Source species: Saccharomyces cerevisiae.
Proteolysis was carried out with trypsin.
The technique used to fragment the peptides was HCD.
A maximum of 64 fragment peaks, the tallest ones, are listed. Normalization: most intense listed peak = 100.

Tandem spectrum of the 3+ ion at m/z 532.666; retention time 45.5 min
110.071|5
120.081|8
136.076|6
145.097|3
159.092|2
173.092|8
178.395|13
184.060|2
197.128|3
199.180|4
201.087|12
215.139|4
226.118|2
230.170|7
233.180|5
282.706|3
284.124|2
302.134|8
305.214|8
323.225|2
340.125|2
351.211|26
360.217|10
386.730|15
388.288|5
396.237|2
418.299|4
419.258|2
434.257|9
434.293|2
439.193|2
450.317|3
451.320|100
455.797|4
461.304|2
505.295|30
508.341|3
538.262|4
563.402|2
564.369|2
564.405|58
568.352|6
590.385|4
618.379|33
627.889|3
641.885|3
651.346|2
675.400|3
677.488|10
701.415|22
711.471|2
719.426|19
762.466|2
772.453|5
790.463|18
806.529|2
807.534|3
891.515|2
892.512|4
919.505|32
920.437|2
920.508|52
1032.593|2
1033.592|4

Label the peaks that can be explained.
TA-CO internal = 145.097, TA internal = 173.092, IT-H2O internal = 197.128, AE internal = 201.087, IT internal = 215.139, y2^2 = 282.706, TAE-H2O internal = 284.124, TAE internal = 302.134, whole tag = 305.214, b1 = 434.257, y1-NH3 = 434.293, y1 = 451.320, b2 = 505.295, y2 = 564.405, a3 = 590.385, b3 = 618.379, y3 = 677.488, b4-H2O = 701.415, b4 = 719.426, a5 = 762.466, b5-H2O = 772.453, b5 = 790.463, y4 = 806.529, a6 = 891.515, b6 = 919.505, b7 = 1032.593

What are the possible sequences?
[TMTpro]-EAITAELLK[TMTpro]
Conf.: firm